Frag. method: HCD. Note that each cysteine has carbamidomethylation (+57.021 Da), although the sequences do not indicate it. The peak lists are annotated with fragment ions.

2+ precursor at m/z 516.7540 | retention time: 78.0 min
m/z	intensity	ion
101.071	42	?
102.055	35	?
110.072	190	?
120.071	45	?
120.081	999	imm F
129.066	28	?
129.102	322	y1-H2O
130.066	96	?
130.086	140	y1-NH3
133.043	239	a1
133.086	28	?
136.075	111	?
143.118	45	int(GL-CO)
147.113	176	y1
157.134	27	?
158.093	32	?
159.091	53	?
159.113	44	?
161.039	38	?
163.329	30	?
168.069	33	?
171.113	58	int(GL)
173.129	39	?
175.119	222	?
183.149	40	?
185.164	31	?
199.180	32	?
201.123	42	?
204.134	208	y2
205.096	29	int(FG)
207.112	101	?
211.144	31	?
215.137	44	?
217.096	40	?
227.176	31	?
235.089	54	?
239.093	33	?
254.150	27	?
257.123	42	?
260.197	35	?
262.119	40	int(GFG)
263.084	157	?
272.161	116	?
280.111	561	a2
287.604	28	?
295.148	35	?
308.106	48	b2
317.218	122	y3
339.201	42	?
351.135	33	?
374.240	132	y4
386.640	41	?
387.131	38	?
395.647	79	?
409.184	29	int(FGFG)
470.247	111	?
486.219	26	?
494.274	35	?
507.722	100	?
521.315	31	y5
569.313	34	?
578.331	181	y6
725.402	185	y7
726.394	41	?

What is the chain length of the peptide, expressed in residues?
Length: 9 residues.

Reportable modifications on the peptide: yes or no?
No, there is none to report.

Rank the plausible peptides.
CFFGFGLGK
Confidence in the match: 99%

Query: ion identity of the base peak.
Ion imm F is the peak at m/z 120.081: the immonium ion of phenylalanine.

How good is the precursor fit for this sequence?
The error is +3.5 ppm, given a calculated m/z of 516.7522.

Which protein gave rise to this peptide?
Mitochondrial carnitine/acylcarnitine carrier protein (SLC25A20, O43772), residues 89 to 97.

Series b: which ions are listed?
b2.